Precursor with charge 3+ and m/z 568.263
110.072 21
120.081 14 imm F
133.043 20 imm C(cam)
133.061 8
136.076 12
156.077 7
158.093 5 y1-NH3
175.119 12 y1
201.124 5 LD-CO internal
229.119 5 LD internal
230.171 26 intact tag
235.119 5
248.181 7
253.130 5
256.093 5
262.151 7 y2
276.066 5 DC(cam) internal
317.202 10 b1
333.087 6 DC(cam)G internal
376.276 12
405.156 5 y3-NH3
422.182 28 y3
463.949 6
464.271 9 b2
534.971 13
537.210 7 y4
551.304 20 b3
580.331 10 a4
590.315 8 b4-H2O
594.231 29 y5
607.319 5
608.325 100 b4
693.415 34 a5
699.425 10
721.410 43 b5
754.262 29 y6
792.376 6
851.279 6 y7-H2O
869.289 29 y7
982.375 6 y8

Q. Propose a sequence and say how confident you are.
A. (tmt)-SFSGLLDC(cam)GN(deam)C(cam)SR (confident, 99%)

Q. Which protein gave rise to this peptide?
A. Voltage-dependent calcium channel subunit alpha-2/delta-1 (Cacna2d1, O08532), residues 989 to 1001.